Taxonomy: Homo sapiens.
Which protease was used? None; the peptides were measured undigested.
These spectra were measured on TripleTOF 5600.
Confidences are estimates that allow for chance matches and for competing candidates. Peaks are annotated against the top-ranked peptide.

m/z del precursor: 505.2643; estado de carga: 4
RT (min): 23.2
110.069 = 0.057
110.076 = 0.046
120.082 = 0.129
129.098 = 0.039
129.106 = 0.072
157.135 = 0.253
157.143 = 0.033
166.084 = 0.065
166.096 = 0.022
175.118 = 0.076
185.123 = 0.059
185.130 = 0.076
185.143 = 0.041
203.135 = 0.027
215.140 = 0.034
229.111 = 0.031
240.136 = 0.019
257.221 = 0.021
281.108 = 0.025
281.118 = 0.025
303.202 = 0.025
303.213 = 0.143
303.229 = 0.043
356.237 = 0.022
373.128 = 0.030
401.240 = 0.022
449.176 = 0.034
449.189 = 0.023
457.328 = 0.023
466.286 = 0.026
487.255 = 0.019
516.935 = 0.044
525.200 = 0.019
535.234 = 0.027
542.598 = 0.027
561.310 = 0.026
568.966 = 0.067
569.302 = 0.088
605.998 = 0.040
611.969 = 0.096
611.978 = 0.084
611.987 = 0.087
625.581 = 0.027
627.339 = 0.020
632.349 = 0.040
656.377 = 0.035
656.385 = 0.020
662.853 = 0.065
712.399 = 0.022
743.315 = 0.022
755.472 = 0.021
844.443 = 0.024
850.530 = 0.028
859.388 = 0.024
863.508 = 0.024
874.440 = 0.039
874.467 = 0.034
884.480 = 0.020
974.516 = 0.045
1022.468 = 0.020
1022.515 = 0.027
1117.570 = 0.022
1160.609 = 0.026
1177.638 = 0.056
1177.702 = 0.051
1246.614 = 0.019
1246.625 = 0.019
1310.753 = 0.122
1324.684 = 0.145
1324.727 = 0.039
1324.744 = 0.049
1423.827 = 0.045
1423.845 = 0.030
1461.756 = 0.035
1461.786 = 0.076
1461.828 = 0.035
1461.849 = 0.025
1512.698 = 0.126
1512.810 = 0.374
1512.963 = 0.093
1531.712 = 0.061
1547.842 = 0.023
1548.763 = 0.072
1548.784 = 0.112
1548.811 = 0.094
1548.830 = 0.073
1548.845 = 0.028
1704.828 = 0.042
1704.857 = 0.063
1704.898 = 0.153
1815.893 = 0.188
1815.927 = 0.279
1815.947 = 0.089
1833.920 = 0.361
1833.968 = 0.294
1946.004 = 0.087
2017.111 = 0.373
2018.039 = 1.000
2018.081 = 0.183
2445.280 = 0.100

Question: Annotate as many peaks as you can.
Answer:
- imm H, 110.069
- imm F, 120.082
- a2+, 157.135
- y1+, 175.118
- b2+, 185.130
- y2+, 303.213
- y12+++, 516.935
- y4+, 561.310
- y14+++, 568.966
- y14+++ 13C, 569.302
- y15+++, 611.978
- y5+, 632.349
- y10++, 662.853
- y14-NH3++, 844.443
- y7+, 874.467
- y9-NH3+, 1160.609
- y9+, 1177.638
- y10+, 1324.684
- y11+, 1461.756
- y12+, 1548.784
- y14+, 1704.898
- y15-H2O+, 1815.927
- y15+, 1833.920
- parent+, 2018.039

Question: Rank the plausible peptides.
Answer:
* ALEGVSHFFRELAEEKR (0.99)

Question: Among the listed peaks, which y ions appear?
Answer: y1, y2, y4, y5, y7, y9, y10, y11, y12, y14 and y15.

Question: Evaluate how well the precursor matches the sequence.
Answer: Theoretical m/z = 505.2668, thus error = -5.0 ppm.